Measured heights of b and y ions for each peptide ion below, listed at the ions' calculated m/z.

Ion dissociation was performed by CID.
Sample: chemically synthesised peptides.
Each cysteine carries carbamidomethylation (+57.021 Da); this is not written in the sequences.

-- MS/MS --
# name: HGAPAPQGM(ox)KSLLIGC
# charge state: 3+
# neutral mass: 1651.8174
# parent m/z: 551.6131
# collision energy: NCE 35
mass|INTENSITY|Annotation
179.048|4|y1
182.092|1|b4^2
195.088|1|b2
236.070|22|y2
266.125|1|b3
266.137|1|b6^2
330.167|1|b7^2
349.154|9|y3
358.677|1|b8^2
363.178|1|b4
432.195|1|b9^2
434.215|11|b5
462.238|3|y4
469.246|1|y8^2
496.243|2|b10^2
497.757|2|y9^2
531.267|1|b6
539.759|4|b11^2
575.322|1|y5
596.301|6|b12^2
610.312|2|y11^2
652.843|15|b13^2
659.326|2|b7
662.354|1|y6
709.385|100|b14^2
716.347|1|b8
729.876|1|y14^2
737.895|15|b15^2
758.387|1|y15^2
790.449|1|y7
863.383|1|b9
937.485|1|y8
994.506|1|y9
1122.565|1|y10

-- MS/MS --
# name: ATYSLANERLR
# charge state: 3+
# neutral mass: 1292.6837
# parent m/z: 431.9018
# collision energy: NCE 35
mass|INTENSITY|Annotation
173.092|7|b2
175.119|1|y1
222.656|1|y3^2
287.177|1|y4^2
288.203|1|y2
336.155|1|b3
344.198|1|y5^2
379.717|4|y6^2
423.187|1|b4
436.259|1|y7^2
444.304|1|y3
479.775|13|y8^2
503.751|1|b9^2
536.271|1|b5
561.307|100|y9^2
573.347|1|y4
607.309|1|b6
611.831|3|y10^2
721.352|1|b7
758.427|1|y6
850.394|1|b8
958.543|1|y8
1006.495|1|b9

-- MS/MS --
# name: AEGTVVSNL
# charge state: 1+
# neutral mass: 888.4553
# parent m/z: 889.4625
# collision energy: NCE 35
mass|INTENSITY|Annotation
258.108|4|b3
333.177|1|y3
359.156|2|b4
432.245|33|y4
458.225|31|b5
531.314|12|y5
557.293|100|b6
632.361|9|y6
644.325|28|b7
689.383|26|y7
758.368|66|b8
818.425|12|y8

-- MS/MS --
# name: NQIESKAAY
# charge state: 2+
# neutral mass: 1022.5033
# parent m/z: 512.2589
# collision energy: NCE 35
mass|INTENSITY|Annotation
182.081|32|y1
243.109|45|b2
253.118|12|y2
270.145|1|y5^2
324.155|4|y3
334.666|1|y6^2
350.685|1|b6^2
356.193|35|b3
386.203|6|b7^2
391.208|14|y7^2
421.722|23|b8^2
452.250|7|y4
455.237|22|y8^2
485.235|14|b4
539.282|17|y5
572.267|5|b5
668.325|60|y6
700.362|5|b6
771.400|18|b7
781.409|100|y7
842.437|73|b8
909.468|1|y8

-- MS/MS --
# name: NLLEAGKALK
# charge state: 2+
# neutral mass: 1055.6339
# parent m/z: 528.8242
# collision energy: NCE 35
mass|INTENSITY|Annotation
228.134|23|b2
260.197|3|y2
294.197|1|y6^2
331.234|8|y3
341.218|35|b3
363.711|1|b7^2
399.229|1|b8^2
415.261|34|y8^2
455.771|2|b9^2
459.329|3|y4
470.261|10|b4
471.803|15|y9^2
516.350|19|y5
541.298|3|b5
587.388|37|y6
598.320|2|b6
716.430|82|y7
726.414|4|b7
797.452|8|b8
829.514|100|y8
910.536|21|b9
942.598|1|y9

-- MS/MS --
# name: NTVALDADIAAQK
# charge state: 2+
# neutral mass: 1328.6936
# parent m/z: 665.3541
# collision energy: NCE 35
mass|INTENSITY|Annotation
216.098|12|b2
275.171|5|y2
315.166|24|b3
323.182|1|y6^2
346.208|45|y3
386.203|22|b4
416.214|1|y8^2
417.246|42|y4
472.756|2|y9^2
499.287|21|b5
508.275|2|y10^2
530.330|12|y5
557.809|11|y11^2
608.333|4|y12^2
614.314|16|b6
645.357|22|y6
685.352|6|b7
716.394|29|y7
800.378|9|b8
831.421|81|y8
913.463|30|b9
944.505|54|y9
984.500|43|b10
1015.542|100|y10
1055.537|13|b11
1114.610|26|y11
1183.595|12|b12
1215.658|1|y12

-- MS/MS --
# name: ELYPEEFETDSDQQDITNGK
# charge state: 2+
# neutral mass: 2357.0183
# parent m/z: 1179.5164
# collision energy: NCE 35
mass|INTENSITY|Annotation
406.197|4|b3
419.225|40|y4
503.250|13|b4
532.309|19|y5
632.293|24|b5
647.336|29|y6
661.297|1|y12^2
725.818|2|y13^2
761.335|13|b6
775.394|21|y7
799.352|1|y14^2
863.874|5|y15^2
903.453|37|y8
908.404|21|b7
928.395|1|y16^2
1018.480|32|y9
1037.446|29|b8
1105.512|72|y10
1138.494|16|b9
1220.539|64|y11
1253.521|20|b10
1321.587|100|y12
1340.553|9|b11
1450.629|61|y13
1455.580|15|b12
1583.638|11|b13
1597.698|73|y14
1711.697|13|b14
1726.740|20|y15
1826.724|10|b15
1855.783|5|y16
1939.808|35|b16
1952.836|24|y17

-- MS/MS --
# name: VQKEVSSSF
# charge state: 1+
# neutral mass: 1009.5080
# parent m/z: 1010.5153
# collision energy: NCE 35
mass|INTENSITY|Annotation
356.229|8|b3
427.182|4|y4
485.272|57|b4
526.251|2|y5
584.340|74|b5
655.293|3|y6
671.372|55|b6
758.404|56|b7
783.388|85|y7
845.436|100|b8
911.447|4|y8

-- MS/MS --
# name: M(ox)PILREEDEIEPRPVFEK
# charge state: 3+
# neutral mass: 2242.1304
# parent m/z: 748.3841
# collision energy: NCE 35
mass|INTENSITY|Annotation
245.095|3|b2
261.650|2|y4^2
276.155|7|y2
310.176|1|y5^2
314.186|1|b5^2
358.180|4|b3
388.227|2|y6^2
423.224|4|y3
436.753|50|y7^2
443.229|2|b7^2
471.264|4|b4
500.742|2|b8^2
501.274|7|y8^2
522.292|2|y4
557.816|32|y9^2
565.263|18|b9^2
619.345|10|y5
621.805|10|b10^2
622.338|77|y10^2
679.851|17|y11^2
686.327|8|b11^2
744.372|2|y12^2
756.407|1|b6
775.446|4|y6
808.894|4|y13^2
812.904|12|b13^2
861.430|1|b14^2
872.499|36|y7
885.450|7|b7
886.944|6|y14^2
910.964|23|b15^2
943.486|8|y15^2
984.498|52|b16^2
1000.028|5|y16^2
1000.477|51|b8
1001.541|35|y8
1049.020|100|b17^2
1114.625|4|y9
1129.519|16|b9
1242.604|2|b10
1358.695|1|y11
1371.646|16|b11